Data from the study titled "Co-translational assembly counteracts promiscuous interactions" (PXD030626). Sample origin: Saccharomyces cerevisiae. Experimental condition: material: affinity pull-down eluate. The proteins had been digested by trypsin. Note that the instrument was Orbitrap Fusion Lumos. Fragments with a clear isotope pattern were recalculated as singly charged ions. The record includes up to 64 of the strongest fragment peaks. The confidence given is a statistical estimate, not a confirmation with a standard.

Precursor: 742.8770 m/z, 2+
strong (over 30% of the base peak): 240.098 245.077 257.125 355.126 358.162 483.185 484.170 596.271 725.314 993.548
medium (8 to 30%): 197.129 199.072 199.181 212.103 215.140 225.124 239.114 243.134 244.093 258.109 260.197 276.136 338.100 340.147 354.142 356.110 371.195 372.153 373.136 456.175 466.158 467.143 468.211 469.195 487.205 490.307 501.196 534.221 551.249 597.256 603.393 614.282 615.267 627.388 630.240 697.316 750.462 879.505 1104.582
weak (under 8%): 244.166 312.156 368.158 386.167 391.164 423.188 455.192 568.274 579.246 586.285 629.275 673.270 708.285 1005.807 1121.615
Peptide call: ESFQNEFLMVLK
Estimated confidence: 90%
Other possibilities: none
Chemical formula: C68H105N15O20S | Share of listed intensity explained: 10% | Cleavages seen: 7 of 11 | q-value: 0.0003 | Neutral mass: 1483.739 Da
Annotated peaks:
mz,ion
260.20,y2+
490.31,y4+
603.39,y5+
750.46,y6+
879.51,y7+
993.55,y8+
1121.62,y9+
1104.58,y9-NH3+
199.07,b2-H2O+